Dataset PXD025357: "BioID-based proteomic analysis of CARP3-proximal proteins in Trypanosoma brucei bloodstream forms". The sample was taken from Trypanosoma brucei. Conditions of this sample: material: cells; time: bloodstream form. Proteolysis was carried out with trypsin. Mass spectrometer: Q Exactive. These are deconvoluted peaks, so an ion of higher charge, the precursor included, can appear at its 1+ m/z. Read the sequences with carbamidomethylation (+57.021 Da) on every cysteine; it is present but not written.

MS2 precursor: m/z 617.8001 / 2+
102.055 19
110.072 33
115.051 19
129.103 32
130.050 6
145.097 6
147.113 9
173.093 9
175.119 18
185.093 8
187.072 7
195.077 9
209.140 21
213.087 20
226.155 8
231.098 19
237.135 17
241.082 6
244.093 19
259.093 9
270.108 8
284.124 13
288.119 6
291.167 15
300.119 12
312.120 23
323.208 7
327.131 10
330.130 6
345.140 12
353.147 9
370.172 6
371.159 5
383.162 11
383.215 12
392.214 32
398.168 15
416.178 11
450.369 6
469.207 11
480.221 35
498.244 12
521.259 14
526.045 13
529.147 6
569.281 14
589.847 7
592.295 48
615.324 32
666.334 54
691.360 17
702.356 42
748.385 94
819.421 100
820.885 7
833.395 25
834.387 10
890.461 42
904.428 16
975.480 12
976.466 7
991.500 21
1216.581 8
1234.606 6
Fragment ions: 147.11 y1 +K | 291.17 y3 +GS | 392.21 y4 +T | 521.26 y5 +E | 592.30 y6 +A | 691.36 y7 +V | 748.39 y8 +G | 819.42 y9 +A | 890.46 y10 +A | 991.50 y11 +T | 115.05 b2 +GG | 244.09 b3 +E | 345.14 b4 +T | 416.18 b5 +A | 129.10 y1-H2O | 327.13 b4-H2O | 398.17 b5-H2O | 469.21 b6-H2O | 145.10 int TA-CO | 173.09 int TA | 187.07 int GE | 213.09 int ET-H2O | 231.10 int ET | 270.11 int GET-H2O | 288.12 int GET | 102.06 imm E
Top hit: GGETAAGVAETGSK
Conf.: 99%
Modified residues: none
Mass error: +1.6 ppm
Explained intensity: 53%
Backbone bonds with an ion: 11 of 13
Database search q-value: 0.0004
Protein: COPI associated protein (Tb09.211.0450, Q38EB4)
Neutral mass: 1233.586 Da